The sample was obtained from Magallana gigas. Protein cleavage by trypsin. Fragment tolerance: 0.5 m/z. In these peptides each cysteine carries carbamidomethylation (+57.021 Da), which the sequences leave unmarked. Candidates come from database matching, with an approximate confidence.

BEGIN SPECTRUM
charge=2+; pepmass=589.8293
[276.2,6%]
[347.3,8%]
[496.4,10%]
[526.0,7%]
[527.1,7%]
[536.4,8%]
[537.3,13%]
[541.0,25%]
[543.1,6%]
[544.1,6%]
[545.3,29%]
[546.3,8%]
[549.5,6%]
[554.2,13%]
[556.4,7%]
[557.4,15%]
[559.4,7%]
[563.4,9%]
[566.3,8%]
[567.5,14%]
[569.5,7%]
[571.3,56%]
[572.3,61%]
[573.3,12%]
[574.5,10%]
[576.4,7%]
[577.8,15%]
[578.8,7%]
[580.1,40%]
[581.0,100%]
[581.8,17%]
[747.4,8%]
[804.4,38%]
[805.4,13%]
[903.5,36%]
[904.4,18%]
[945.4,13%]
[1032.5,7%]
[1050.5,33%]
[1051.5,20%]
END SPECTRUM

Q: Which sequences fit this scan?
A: KFVGGSQQISK
Posterior probability: 0.99
Could also be: none in contention

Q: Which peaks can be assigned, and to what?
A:
* 747.4 = y7
* 804.4 = y8
* 903.5 = y9
* 1050.5 = y10
* 526.0 = y10²⁺
* 276.2 = b2
* 576.4 = b6
* 945.4 = b9
* 581.0 = parent-H2O²⁺
* 805.4 = y8 M+1
* 904.4 = y9 M+1
* 1051.5 = y10 M+1

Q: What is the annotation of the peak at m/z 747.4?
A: Ion y7 is the peak at m/z 747.4: the last 7 residues (GSQQISK), charge 1+.

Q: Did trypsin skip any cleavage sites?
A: Cleavage did not occur after K1; the total is 1.